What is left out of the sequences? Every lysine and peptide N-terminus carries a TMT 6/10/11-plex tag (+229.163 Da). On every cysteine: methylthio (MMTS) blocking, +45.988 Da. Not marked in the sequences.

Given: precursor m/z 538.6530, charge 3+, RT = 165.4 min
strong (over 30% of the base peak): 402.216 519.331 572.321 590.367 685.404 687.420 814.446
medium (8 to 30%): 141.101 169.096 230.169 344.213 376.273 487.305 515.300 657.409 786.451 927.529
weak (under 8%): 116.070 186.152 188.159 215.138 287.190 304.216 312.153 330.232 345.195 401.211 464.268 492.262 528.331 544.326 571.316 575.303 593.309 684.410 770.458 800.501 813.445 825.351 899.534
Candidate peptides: {"GSLNVNLNSVVLR": "fairly confident, 90%"}
Modifications: only the fixed ones
Chemical formula: C67[13C]4H125N20[15N]O21
Calculated mass: 1612.9463 Da
Bonds covered: 4 of 12
Residues the ladder does not order: S2-L3, N4-N6, N8-R13
Interpreted peaks: 687.420 -> y6 | 344.213 -> y6 2+ | 800.501 -> y7 | 287.190 -> b1 | 487.305 -> b3 | 814.446 -> b6 | 927.529 -> b7 | 230.169 -> cleaved tag

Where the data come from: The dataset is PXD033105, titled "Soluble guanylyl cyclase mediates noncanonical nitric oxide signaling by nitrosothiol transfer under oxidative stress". Species in the dataset: Mus musculus and Rattus norvegicus. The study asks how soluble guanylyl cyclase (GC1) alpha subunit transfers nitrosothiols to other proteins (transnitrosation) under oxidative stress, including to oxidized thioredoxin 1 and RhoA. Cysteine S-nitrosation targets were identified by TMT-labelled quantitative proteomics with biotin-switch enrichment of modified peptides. Proteins digested with trypsin, TMT 10-plex labelled, pooled, high-pH RP fractionated; biotinylated (formerly S-nitrosated) peptides enriched by avidin affinity; nano-LC C18 on Orbitrap, data-dependent CID MS/MS. Proteolytic enzyme: trypsin. Instrument of acquisition: Q Exactive HF.